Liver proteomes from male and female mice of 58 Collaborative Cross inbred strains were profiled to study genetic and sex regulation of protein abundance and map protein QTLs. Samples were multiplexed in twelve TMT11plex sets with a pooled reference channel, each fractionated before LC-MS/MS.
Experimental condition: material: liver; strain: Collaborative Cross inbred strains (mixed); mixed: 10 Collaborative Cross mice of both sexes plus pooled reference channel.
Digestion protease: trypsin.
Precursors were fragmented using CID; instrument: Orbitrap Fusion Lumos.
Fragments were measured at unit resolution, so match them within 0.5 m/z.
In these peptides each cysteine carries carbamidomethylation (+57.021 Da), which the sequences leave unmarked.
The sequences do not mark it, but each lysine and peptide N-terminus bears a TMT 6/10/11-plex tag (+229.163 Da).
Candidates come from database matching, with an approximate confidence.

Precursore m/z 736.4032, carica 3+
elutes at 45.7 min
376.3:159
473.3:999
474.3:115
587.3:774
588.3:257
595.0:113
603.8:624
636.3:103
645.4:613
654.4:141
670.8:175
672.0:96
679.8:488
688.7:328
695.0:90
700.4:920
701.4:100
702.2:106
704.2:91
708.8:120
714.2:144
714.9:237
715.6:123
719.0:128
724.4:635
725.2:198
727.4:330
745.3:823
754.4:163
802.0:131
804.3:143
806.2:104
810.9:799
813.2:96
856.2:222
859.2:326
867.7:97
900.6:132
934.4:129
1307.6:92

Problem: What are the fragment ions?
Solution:
  376.3 y1 +K
  473.3 y2 +P
  587.3 y3 +N
  700.4 y4 +I
  900.6 y6 +SI
  934.4 b6
  603.8 b9^2 +GNT
  1307.6 b10 +T
  654.4 b10^2
  754.4 b12^2 +SI
  867.7 b14^2 +IN
  595.0 b9-H2O^2
  645.4 b10-H2O^2
  688.7 b11-H2O^2
  745.3 b12-H2O^2
  802.0 b13-H2O^2 or y13-NH3^2
  810.9 b13^2 or y13^2
  474.3 y2+i

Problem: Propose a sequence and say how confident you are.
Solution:
  CVVSMQGNTTSIINPK	0.99